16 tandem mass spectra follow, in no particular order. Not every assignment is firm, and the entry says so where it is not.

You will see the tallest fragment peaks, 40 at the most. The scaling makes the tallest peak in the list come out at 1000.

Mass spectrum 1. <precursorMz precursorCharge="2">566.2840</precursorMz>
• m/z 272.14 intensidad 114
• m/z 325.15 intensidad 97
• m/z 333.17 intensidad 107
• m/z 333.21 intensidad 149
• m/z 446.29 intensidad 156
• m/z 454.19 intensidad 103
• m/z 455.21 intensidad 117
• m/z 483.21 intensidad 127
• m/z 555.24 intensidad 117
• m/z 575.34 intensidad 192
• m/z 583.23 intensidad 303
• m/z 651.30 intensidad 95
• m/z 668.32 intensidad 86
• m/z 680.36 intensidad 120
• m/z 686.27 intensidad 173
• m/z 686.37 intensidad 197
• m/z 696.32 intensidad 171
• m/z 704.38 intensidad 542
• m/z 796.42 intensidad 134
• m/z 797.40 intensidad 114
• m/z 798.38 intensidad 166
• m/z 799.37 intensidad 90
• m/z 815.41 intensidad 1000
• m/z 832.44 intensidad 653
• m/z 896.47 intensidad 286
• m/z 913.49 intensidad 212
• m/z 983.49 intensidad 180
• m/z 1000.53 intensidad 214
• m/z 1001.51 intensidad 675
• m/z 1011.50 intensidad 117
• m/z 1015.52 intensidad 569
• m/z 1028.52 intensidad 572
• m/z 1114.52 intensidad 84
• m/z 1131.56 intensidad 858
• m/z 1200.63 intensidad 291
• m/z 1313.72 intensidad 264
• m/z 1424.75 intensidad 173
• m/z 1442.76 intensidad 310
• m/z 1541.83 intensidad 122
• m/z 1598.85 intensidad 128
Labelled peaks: 815.41 [y7-NH3+], 1131.56 [p+], 832.44 [y7+], 704.38 [y6+], 1000.53 [y9+], 913.49 [y8-H2O+], 686.37 [y6-H2O+], 575.34 [y5+], 983.49 [y9-NH3+], 686.27 [b6+], 446.29 [y4+], 333.21 [y3+], 272.14 [a3+], 799.37 [b7+]
Best match: MS(-h2o)VQEEIVSK
Certainty: 50%

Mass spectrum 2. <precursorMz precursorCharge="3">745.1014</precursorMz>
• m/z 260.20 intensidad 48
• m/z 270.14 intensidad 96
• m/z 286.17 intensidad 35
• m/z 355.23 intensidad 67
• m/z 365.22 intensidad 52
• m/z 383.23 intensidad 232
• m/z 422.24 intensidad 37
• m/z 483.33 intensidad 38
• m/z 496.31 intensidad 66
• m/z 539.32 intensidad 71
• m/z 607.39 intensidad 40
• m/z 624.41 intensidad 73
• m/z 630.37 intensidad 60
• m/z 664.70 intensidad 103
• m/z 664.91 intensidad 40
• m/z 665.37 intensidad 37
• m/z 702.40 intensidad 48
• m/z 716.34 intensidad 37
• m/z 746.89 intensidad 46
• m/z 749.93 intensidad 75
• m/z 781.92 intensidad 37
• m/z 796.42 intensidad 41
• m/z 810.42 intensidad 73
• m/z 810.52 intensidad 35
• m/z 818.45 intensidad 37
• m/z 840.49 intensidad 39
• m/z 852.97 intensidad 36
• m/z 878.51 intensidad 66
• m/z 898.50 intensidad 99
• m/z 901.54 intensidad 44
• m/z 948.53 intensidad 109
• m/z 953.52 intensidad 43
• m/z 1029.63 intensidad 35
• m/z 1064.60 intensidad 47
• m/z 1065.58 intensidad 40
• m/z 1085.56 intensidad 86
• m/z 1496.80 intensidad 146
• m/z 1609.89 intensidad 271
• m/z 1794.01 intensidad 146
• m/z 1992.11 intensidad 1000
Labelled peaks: none made
Best match: no confident match

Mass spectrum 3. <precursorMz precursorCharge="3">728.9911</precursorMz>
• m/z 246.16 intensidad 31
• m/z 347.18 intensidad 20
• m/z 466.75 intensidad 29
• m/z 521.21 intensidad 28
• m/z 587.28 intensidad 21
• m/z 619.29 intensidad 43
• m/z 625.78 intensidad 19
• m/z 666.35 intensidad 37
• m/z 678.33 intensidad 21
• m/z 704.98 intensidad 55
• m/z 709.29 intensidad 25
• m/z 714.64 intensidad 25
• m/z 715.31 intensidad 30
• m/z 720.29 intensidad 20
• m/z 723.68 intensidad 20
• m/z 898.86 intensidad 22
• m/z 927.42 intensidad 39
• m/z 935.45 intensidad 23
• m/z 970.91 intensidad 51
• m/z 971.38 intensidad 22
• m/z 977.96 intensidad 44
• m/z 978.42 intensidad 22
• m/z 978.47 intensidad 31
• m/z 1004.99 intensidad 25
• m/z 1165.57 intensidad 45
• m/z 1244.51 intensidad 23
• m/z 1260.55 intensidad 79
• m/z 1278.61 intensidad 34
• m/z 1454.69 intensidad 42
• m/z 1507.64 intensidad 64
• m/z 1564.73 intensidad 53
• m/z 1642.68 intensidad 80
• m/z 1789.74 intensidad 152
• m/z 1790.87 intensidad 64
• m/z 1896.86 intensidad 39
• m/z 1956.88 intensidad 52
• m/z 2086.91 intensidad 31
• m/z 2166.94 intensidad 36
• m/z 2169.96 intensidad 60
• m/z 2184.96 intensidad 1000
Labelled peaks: 2184.96 [p+], 1789.74 [y15+], 1642.68 [y14+], 619.29 [y11++], 246.16 [y2+], 521.21 [y4+]
Best match: GPQLFHMDPSGTFVQC(cam)DAR, carrying a sodium ion in place of a proton (+21.982 Da) at an undetermined site
Certainty: 40%

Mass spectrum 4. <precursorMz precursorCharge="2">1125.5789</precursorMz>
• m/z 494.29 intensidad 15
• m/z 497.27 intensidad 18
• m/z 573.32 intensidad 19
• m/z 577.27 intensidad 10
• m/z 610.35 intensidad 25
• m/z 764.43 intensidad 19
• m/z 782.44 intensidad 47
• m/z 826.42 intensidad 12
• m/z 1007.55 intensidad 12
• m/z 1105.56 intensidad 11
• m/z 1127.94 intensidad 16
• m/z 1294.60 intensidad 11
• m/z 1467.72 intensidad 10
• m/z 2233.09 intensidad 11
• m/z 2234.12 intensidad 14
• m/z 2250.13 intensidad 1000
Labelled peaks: 782.44 [b8+], 610.35 [b6+], 573.32 [y5+], 764.43 [b8-H2O+], 497.27 [b5+], 1007.55 [b11+], 1467.72 [y14+]
Best match: APSLQITAPGAPDQETVPIGMR picked at isotope +1
Certainty: 60%

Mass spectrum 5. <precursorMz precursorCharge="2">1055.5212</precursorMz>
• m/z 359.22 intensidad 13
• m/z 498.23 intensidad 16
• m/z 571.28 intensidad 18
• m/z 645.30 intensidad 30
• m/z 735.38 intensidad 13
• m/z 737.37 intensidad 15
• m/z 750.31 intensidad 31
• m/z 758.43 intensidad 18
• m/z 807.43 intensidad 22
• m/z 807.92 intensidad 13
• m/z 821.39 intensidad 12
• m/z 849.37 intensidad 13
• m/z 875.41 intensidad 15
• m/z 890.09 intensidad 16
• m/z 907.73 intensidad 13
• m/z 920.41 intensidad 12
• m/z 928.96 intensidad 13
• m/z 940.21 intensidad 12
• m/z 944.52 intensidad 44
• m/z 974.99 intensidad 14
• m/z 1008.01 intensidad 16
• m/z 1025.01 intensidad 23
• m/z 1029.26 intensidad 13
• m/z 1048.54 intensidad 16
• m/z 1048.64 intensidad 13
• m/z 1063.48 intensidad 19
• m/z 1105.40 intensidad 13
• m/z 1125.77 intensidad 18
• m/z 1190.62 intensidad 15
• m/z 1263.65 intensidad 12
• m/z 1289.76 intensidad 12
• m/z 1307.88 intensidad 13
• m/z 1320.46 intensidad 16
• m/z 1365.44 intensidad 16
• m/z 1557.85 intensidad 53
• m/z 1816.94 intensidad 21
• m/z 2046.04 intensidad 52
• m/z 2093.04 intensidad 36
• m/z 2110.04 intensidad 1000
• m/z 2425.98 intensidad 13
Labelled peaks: 944.52 [y8+], 750.31 [b7+], 807.43 [y15++], 758.43 [y7+], 1190.62 [y10+], 849.37 [b8+], 920.41 [b9+]
Best match: YMN(deam)SGPVVAM(ox)VWEGLNVVK
Certainty: 65%

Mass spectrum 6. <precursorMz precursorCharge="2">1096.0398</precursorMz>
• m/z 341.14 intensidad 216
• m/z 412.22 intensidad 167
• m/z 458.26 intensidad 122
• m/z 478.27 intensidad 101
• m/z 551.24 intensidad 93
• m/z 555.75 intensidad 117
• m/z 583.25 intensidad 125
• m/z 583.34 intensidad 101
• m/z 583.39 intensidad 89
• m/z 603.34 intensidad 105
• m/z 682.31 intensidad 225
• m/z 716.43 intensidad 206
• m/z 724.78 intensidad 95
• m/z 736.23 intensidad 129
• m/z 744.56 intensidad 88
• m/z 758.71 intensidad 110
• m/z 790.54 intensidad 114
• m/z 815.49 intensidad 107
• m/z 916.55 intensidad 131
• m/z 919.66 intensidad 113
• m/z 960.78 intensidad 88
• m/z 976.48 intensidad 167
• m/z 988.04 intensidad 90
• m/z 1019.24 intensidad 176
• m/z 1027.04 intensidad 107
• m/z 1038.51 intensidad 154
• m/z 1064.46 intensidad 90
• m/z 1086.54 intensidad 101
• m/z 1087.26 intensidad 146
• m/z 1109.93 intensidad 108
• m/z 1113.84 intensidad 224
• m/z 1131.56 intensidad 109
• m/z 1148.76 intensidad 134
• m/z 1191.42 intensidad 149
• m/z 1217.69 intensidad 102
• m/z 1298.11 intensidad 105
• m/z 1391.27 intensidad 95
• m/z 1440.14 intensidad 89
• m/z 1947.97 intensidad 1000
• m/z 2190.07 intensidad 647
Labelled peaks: 1947.97 [y17+], 2190.07 [p+], 682.31 [b6+], 341.14 [internal-PQD], 716.43 [y6+], 1038.51 [y18++], 916.55 [y8+], 583.25 [b5+], 815.49 [y7+], 603.34 [y5+], 1217.69 [y11+], 1086.54 [p-H2O++]
Best match: NQPQDVC(cam)MGIMTVLSDIIR picked at isotope +1
Certainty: 99%
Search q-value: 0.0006

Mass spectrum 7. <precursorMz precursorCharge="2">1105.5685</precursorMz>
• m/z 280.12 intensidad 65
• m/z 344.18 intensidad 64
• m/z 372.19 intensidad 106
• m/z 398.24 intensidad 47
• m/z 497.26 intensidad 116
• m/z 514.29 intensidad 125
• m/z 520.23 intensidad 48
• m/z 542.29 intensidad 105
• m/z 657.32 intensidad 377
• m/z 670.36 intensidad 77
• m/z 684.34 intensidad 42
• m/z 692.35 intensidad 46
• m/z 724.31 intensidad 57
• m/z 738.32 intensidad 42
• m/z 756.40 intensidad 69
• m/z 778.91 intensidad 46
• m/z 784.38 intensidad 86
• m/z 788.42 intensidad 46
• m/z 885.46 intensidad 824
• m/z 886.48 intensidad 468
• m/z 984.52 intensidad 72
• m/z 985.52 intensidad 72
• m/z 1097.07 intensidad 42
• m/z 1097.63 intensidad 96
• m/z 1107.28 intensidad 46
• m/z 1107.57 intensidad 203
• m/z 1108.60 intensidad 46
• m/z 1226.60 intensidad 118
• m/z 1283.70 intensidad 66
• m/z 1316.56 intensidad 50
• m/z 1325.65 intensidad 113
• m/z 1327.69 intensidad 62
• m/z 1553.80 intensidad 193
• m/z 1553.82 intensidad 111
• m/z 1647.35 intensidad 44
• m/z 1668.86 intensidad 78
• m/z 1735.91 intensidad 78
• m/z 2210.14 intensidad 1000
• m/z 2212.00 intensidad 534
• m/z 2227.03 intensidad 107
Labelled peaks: 2210.14 [p+], 885.46 [y9+], 657.32 [b7+], 1226.60 [b13+], 1325.65 [b14+], 1553.82 [y16+], 372.19 [b4+], 542.29 [b6+], 1097.63 [y11+], 1668.86 [y17+], 985.52 [y10+ 13C], 984.52 [y10+], 788.42 [y8+], 1097.07 [p-NH3++]
Best match: SGQVGLDPSSGQLVPGGVVEEAK
Certainty: 90%
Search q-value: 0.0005; Peptide ends: one end was not made by the enzyme

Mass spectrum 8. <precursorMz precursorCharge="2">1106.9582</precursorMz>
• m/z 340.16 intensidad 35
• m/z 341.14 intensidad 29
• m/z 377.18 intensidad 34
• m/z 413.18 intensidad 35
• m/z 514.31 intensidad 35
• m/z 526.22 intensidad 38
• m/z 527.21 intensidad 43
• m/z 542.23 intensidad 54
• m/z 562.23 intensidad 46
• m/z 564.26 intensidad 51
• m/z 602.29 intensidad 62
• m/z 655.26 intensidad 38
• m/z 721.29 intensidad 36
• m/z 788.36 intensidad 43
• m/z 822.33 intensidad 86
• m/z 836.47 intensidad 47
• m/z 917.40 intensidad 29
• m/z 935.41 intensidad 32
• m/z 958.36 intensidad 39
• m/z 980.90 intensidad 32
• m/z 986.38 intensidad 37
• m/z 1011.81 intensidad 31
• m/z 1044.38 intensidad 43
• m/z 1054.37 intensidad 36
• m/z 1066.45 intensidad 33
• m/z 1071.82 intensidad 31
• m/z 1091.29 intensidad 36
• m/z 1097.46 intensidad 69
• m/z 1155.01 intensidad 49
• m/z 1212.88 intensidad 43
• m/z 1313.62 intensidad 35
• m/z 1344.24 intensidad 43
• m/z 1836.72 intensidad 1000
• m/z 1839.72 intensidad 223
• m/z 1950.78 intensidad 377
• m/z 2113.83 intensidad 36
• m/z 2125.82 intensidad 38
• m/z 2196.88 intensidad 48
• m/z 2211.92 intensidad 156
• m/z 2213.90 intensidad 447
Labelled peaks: 1836.72 [y15+], 1950.78 [y16+], 822.33 [y6+], 602.29 [b5+], 788.36 [b7+], 2113.83 [y17+], 377.18 [b3+], 1066.45 [y8+], 935.41 [y7+], 917.40 [b8+]
Best match: VYNPQN(deam)AEDDMIEMEEER
Certainty: 90%
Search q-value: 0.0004

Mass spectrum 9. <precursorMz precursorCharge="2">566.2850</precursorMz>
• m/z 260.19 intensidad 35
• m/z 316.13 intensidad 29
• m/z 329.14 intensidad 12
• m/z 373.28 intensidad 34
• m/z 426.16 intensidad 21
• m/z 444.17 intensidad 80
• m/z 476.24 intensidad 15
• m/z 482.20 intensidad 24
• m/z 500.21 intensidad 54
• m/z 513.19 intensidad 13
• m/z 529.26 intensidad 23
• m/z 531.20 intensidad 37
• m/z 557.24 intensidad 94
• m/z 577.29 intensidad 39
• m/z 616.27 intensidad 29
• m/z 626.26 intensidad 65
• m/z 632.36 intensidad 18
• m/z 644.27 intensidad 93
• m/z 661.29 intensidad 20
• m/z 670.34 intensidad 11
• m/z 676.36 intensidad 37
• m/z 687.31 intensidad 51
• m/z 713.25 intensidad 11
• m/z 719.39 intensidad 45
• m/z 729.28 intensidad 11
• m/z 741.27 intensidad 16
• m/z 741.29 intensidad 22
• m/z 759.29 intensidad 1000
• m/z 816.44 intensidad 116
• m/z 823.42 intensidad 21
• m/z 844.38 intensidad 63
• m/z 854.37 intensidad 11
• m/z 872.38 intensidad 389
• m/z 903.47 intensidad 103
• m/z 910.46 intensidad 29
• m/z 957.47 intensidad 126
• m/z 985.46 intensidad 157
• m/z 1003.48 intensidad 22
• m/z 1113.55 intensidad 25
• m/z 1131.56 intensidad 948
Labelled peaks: 759.29 [b8+], 1131.56 [p+], 872.38 [b9+], 985.46 [b10+], 957.47 [a10+], 816.44 [y8+], 557.24 [b6+], 644.27 [b7+], 444.17 [internal-PSGSD], 626.26 [b7-H2O+], 844.38 [a9+], 500.21 [b5+], 719.39 [y7+], 260.19 [y2+], 373.28 [y3+], 616.27 [a7+], 316.13 [b3+], 482.20 [b5-H2O+], 741.29 [b8-H2O+], 632.36 [y6+], 854.37 [b9-H2O+]
Best match: M(ox)VS(-h2o)PSGSDLLK
Certainty: 40%

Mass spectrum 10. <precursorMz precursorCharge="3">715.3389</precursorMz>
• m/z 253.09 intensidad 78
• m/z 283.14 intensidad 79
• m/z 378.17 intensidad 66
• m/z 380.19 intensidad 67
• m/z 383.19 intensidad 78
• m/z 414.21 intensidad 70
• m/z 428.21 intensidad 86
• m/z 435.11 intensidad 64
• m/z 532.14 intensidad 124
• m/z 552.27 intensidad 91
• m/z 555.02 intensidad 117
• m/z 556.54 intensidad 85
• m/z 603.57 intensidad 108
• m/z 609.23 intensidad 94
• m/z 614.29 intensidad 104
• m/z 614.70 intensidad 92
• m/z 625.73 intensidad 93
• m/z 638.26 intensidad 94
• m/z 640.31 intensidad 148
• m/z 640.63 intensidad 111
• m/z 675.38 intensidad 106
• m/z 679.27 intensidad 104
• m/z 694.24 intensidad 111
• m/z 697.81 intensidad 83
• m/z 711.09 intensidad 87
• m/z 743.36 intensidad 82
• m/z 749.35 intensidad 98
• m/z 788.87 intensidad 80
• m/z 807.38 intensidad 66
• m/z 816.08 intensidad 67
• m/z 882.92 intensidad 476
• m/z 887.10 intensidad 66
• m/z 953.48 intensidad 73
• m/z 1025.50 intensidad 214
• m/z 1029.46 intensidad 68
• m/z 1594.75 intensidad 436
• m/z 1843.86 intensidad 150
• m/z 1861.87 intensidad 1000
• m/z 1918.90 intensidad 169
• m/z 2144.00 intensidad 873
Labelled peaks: none made
Best match: unknown

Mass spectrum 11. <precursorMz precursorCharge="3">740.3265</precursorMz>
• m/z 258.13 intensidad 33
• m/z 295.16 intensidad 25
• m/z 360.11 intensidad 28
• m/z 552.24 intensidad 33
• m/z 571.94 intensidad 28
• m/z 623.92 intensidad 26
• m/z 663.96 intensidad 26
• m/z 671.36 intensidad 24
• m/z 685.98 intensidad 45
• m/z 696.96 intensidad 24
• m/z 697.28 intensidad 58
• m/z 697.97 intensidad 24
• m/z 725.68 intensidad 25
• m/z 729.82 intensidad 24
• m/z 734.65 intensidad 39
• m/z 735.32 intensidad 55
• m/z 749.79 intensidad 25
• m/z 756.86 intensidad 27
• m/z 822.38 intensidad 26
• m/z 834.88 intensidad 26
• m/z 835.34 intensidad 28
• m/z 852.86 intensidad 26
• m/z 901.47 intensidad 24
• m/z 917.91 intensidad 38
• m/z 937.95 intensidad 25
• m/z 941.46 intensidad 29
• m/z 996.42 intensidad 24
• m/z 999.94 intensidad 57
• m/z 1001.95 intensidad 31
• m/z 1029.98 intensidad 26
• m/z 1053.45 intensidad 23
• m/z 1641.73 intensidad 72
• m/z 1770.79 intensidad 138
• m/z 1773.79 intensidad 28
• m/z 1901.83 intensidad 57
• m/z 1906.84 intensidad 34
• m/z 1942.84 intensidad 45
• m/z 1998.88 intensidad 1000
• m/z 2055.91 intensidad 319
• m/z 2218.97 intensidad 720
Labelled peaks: 1998.88 [y16+], 2218.97 [p+], 2055.91 [y17+], 1770.79 [y14+], 1641.73 [y13+], 999.94 [y16++], 1901.83 [y15+], 734.65 [p-NH3+++], 1906.84 [b16-H2O+], 552.24 [y4+], 756.86 [y12++]
Best match: YGPMEEPQVIEKDLPC(cam)YL plus a calcium ion in place of two protons (+37.947 Da), site not determined
Certainty: 40%

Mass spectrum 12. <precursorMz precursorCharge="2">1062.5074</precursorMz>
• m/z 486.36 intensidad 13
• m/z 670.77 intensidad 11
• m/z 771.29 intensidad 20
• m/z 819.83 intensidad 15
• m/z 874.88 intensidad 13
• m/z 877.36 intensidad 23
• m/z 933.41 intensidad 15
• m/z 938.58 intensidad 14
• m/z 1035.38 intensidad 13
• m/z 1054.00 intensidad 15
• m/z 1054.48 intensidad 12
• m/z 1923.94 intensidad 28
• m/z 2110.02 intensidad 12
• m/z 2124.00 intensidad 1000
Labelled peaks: 2124.00 [p+], 1923.94 [y16+], 1054.00 [p-NH3++], 486.36 [y4+]
Best match: AEQC(cam)NPGELC(cam)QETVLLIK with a sodium ion in place of a proton (+21.982 Da); the site is not settled
Certainty: 40%

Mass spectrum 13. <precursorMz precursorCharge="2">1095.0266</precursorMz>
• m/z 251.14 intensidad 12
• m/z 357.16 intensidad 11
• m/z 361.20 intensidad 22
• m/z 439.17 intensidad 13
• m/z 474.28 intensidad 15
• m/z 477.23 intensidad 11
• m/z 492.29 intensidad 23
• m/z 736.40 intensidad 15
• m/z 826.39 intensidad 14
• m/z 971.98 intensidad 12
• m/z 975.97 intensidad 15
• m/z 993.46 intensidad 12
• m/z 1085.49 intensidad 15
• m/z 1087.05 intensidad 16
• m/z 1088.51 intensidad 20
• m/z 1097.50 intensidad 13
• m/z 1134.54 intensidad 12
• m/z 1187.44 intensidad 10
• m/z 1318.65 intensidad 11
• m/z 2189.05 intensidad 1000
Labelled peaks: 2189.05 [p+], 492.29 [b4+], 361.20 [b3-H2O+], 474.28 [b4-H2O+], 1134.54 [b10+], 1318.65 [b12+]
Best match: HIQIGPTEEEPSEYFVTGR
Certainty: 60%

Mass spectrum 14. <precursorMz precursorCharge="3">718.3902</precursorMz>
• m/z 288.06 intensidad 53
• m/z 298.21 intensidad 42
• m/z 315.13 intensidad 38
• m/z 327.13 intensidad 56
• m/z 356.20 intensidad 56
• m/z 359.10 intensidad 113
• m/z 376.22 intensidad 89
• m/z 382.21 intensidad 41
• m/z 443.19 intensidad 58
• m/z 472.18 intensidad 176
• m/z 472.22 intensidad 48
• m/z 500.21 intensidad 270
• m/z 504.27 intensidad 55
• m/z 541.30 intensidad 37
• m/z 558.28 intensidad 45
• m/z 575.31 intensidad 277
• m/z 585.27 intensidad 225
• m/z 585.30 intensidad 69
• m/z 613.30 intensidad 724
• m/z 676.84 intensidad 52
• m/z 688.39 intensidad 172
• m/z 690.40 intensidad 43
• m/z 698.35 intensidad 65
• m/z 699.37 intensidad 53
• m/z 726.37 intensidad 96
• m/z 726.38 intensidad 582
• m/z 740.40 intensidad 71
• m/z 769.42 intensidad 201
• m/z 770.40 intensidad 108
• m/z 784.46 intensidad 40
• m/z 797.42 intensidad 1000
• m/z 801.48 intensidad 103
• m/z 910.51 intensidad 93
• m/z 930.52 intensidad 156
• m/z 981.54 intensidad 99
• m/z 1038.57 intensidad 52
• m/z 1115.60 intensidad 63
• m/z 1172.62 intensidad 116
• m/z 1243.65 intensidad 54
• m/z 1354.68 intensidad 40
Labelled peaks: 797.42 [b8+], 613.30 [b6+], 726.38 [b7+], 575.31 [y5+], 500.21 [b5+], 769.42 [a8+], 688.39 [y6+], 930.52 [y8+], 1172.62 [y11+], 801.48 [y7+], 981.54 [b10+], 910.51 [b9+], 376.22 [y3+], 585.30 [a6+], 1115.60 [y10+], 504.27 [y4+], 1243.65 [y12+], 1038.57 [b11+], 472.22 [a5+], 558.28 [y5-NH3+], 298.21 [internal-AII], 784.46 [y7-NH3+], 315.13 [internal-GQE]
Best match: M(ox)AD(-h2o)AIILAIAGGQELLAQTQK
Certainty: 85%
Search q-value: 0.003

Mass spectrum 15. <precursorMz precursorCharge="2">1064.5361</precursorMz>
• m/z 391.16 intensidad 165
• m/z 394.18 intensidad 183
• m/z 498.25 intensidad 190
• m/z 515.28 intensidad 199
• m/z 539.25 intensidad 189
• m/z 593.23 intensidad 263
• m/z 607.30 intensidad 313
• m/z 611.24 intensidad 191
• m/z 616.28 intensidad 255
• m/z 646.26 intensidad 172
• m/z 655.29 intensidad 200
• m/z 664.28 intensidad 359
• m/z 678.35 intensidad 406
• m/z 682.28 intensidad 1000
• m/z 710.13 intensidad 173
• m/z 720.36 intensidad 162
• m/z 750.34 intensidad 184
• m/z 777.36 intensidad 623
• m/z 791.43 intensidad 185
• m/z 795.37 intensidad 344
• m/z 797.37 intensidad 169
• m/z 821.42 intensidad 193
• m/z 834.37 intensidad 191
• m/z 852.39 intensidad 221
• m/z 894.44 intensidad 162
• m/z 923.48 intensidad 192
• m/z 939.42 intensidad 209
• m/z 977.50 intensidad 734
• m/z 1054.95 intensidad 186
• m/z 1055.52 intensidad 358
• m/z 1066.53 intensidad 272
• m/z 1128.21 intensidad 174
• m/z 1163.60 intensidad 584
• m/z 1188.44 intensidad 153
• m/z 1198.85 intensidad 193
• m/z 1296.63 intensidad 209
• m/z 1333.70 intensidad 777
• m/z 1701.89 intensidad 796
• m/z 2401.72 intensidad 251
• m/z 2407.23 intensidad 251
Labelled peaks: 682.28 [b6+], 1701.89 [y16-H2O+], 1333.70 [y13+], 977.50 [y9+], 777.36 [b7-H2O+], 1163.60 [y11+], 678.35 [y6+], 664.28 [b6-H2O+], 1055.52 [p-H2O++], 795.37 [b7+], 607.30 [y5+], 593.23 [b5-H2O+], 852.39 [b8+], 611.24 [b5+], 834.37 [b8-H2O+], 791.43 [y7+], 391.16 [b4-H2O+]
Best match: GYTSW(ox)AIGLSVADLAESIMK
Certainty: 40%

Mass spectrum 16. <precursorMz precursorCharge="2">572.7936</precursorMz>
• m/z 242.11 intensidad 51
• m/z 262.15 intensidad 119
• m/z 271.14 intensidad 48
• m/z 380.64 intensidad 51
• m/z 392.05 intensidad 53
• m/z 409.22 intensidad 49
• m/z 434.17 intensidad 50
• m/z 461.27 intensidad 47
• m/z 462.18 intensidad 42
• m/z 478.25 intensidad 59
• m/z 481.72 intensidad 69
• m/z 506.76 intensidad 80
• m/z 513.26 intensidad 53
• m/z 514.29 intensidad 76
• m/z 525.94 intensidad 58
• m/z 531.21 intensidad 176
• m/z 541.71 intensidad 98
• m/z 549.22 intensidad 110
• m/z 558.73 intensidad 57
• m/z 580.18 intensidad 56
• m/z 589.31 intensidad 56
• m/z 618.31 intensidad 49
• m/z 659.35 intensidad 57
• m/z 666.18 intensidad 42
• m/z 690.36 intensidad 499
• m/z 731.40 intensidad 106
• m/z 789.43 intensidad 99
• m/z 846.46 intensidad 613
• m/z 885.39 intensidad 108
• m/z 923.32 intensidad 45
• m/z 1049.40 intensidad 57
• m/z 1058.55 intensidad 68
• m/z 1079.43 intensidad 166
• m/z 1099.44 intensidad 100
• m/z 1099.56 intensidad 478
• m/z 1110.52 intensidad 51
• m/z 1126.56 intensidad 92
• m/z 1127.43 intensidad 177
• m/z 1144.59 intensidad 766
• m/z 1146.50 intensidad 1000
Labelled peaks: 1144.59 [p+], 846.46 [y8+], 690.36 [y6+], 885.39 [b9+], 789.43 [y7+], 506.76 [y10-H2O++], 589.31 [y5+], 271.14 [a3+]
Best match: NT(-h2o)TGVTEEALK
Certainty: 45%
Other contenders: NTT(-h2o)GVTEEALK (confidence 45%)
The doubt is over which residue is modified.

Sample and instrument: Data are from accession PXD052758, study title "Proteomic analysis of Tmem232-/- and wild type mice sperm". The origin of the sample is Mus musculus. The sample was digested using trypsin. What were the spectra measured on? timsTOF Pro. Fragment m/z values are singly charged equivalents where a charge could be assigned, and as recorded otherwise.